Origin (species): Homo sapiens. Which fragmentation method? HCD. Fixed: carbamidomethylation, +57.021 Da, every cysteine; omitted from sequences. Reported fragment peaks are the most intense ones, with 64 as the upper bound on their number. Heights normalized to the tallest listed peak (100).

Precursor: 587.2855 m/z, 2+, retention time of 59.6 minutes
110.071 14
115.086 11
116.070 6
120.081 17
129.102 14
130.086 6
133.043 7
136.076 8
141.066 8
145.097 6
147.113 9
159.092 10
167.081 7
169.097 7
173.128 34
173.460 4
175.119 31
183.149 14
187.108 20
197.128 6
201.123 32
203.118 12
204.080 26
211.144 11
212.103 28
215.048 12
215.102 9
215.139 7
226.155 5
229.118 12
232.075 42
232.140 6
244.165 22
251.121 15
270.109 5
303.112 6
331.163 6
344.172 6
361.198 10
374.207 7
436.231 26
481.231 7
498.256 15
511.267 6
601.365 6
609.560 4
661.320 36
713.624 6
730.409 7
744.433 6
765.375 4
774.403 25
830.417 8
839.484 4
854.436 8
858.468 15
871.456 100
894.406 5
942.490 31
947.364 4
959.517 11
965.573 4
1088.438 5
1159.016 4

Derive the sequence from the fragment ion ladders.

Precursor record: m/z 587.2855 | charge 2+ | neutral mass 1172.556 Da.

y-ion ladder, read starting at the C-terminus, from H2O plus a proton (19.018):
y1 175.119: +156.101 = R
y2 361.198: +186.079 = W
y3 498.256: +137.058 = H
y4 661.320: +163.064 = Y
y5 774.403: +113.083 = L/I
y6 871.456: +97.053 = P
y7 942.490: +71.034 = A
Mass difference, last y ion to MH+: 231.07 = perhaps A + C(+57.02) (order unknown)

b ladder, starting at 1.007 for a proton, read from the N-terminus:
b2 232.075: +231.068 = perhaps A + C(+57.02) (order unknown)
b3 303.112: +71.037 = A

Result: [231.068]APLYHWR, incomplete where a mass is shown. Mass does not tell L from I, so L stands for either.

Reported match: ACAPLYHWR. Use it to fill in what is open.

231.068 = AC(cam) (calculated 231.068)
Total: 1172.555 Da calculated, 1172.556 Da from the precursor.

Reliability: confident
Marked peaks: 110.071: H immonium | 133.043: C(cam) immonium | 136.076: Y immonium | 159.092: W immonium | 169.097: AP internal | 175.119: y(1) | 183.149: PL-CO internal | 204.080: a(2) | 211.144: PL internal | 232.075: b(2) | 303.112: b(3) | 331.163: y(4)++ | 344.172: y(2)-NH3 | 361.198: y(2) | 374.207: PLY internal | 436.231: y(6)++ | 481.231: y(3)-NH3 | 498.256: y(3) | 511.267: PLYH internal | 661.320: y(4) | 774.403: y(5) | 854.436: y(6)-NH3 | 871.456: y(6) | 942.490: y(7)